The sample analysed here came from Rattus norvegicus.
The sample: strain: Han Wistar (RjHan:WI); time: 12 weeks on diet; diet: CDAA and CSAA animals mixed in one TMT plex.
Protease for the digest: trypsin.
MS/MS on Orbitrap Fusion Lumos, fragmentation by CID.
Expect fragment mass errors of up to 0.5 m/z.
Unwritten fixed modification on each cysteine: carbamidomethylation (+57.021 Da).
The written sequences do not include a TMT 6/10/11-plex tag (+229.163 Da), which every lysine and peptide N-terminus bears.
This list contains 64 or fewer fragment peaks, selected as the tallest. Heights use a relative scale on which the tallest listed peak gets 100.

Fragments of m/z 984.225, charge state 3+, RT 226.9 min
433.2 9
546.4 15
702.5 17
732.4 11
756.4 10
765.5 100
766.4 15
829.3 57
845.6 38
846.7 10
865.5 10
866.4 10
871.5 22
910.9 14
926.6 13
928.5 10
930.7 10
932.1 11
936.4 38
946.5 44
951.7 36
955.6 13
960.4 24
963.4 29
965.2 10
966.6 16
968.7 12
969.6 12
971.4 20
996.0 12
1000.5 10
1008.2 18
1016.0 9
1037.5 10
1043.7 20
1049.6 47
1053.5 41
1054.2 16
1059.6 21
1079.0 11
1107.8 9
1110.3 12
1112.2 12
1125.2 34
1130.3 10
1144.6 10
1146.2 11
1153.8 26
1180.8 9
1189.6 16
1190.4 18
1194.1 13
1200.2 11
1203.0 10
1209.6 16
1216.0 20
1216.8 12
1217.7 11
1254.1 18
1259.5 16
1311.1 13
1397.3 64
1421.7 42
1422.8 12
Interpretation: TIEEYAICPDLKVDLSVLGK (high)
Mods: only the fixed ones | Backbone bonds with an ion: 16 of 19 | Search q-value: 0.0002 | Precursor neutral mass: 2949.653 Da | Residues the ladder does not order: P9-D10, L11-K12, G19-K20
Explained peaks:
| m/z | ion |
|---|---|
| 433.2 | y2 |
| 546.4 | y3 |
| 702.5 | b4 |
| 732.4 | y5 |
| 765.5 | y10²⁺ |
| 845.6 | y6 |
| 846.7 | y6 isotope |
| 865.5 | b5 |
| 871.5 | y12²⁺ |
| 936.4 | b6 |
| 946.5 | b12²⁺ |
| 951.7 | y13²⁺ |
| 960.4 | y7 |
| 996.0 | b13²⁺ |
| 1008.2 | y14²⁺ |
| 1043.7 | y15²⁺ |
| 1049.6 | b7 |
| 1053.5 | b14²⁺ |
| 1059.6 | y8 |
| 1110.3 | b15²⁺ |
| 1125.2 | y16²⁺ |
| 1153.8 | b16²⁺ |
| 1189.6 | y17²⁺ |
| 1203.0 | b17²⁺ |
| 1209.6 | b8 |
| 1254.1 | y18²⁺ |
| 1311.1 | y19²⁺ |
| 1421.7 | b10 |
| 1422.8 | b10 isotope |